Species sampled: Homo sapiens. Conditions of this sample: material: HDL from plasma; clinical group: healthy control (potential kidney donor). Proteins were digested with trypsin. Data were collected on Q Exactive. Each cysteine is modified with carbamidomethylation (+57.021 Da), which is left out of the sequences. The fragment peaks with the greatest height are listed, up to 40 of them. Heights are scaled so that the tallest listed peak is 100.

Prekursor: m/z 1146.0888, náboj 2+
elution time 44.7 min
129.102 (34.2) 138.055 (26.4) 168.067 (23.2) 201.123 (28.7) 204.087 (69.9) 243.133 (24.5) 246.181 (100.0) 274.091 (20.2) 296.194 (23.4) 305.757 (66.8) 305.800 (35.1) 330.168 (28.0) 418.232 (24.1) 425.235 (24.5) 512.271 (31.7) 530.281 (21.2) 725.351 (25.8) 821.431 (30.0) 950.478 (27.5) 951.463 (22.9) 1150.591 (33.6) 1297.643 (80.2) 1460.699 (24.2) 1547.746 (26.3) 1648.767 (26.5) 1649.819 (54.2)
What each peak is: 129.10: y1-18 | 201.12: b2 | 243.13: internal LE | 246.18: y2 | 296.19: b3-18 | 330.17: internal SLE | 418.23: y4 | 425.24: b4-18 | 512.27: b5-18 | 530.28: b5 | 821.43: y8 | 950.48: y9 | 1150.59: y11 | 1297.64: y12 | 1460.70: y13 | 1547.75: y14
Proposed peptide: LSLESLTSYFSIESSTKGDVK
P(correct): 0.99
Chemical formula: C101H163N23O37 | Calculated mass: 2290.1580 Da | Precursor error: +2.2 ppm | Bond coverage: 10 of 20 | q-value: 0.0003 | Source protein: Apolipoprotein B-100 (APOB, P04114) | Species: Homo sapiens | Neutral mass: 2290.163 Da | Residues the ladder does not order: L1-S2, L3-S5, L6-T7, S11-I12, S14-K17, G18-D19, V20-K21